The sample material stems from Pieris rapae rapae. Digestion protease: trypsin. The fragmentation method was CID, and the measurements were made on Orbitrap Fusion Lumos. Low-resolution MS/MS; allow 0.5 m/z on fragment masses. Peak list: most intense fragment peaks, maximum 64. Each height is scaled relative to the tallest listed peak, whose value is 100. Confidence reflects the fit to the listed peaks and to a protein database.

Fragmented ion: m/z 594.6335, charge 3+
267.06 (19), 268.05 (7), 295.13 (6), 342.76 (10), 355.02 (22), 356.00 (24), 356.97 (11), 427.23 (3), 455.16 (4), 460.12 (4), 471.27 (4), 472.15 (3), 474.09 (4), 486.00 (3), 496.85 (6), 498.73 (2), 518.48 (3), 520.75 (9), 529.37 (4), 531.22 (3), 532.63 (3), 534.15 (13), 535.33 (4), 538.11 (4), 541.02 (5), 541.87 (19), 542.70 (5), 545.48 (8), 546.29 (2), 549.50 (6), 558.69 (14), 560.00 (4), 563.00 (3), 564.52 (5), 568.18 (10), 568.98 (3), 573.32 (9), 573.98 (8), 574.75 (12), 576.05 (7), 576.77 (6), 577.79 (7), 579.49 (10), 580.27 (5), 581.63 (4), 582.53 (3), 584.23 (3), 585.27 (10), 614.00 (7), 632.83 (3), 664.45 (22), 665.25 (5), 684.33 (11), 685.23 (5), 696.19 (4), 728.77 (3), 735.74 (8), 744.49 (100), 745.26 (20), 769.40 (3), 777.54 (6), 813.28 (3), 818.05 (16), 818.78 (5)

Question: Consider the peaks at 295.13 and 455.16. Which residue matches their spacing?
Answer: The spacing comes out at 160.03. That corresponds to cysteine (C) with carbamidomethylation, residue mass 160.03.

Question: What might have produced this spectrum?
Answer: FFC[+57.0215]TGEVKEPIVNNK
Certainty: firm, 99%

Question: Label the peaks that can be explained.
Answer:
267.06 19 a2
268.05 7 n/a
295.13 6 b2
342.76 10 y6++
355.02 22 n/a
356.00 24 n/a
356.97 11 n/a
427.23 3 a3
455.16 4 b3
460.12 4 n/a
471.27 4 n/a
472.15 3 n/a
474.09 4 n/a
486.00 3 n/a
496.85 6 n/a
498.73 2 n/a
518.48 3 n/a
520.75 9 y9++
529.37 4 n/a
531.22 3 n/a
532.63 3 n/a
534.15 13 n/a
535.33 4 n/a
538.11 4 n/a
541.02 5 n/a
541.87 19 n/a
542.70 5 n/a
545.48 8 n/a
546.29 2 n/a
549.50 6 n/a
558.69 14 n/a
560.00 4 n/a
563.00 3 n/a
564.52 5 n/a
568.18 10 n/a
568.98 3 n/a
573.32 9 n/a
573.98 8 n/a
574.75 12 n/a
576.05 7 n/a
576.77 6 n/a
577.79 7 n/a
579.49 10 n/a
580.27 5 n/a
581.63 4 n/a
582.53 3 n/a
584.23 3 n/a
585.27 10 y10++ or a5
614.00 7 n/a
632.83 3 n/a
664.45 22 y12++
665.25 5 n/a
684.33 11 y6
685.23 5 y6 M+1
696.19 4 n/a
728.77 3 n/a
735.74 8 n/a
744.49 100 y13++
745.26 20 n/a
769.40 3 n/a
777.54 6 n/a
813.28 3 n/a
818.05 16 y14++
818.78 5 n/a

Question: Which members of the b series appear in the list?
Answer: b2 and b3.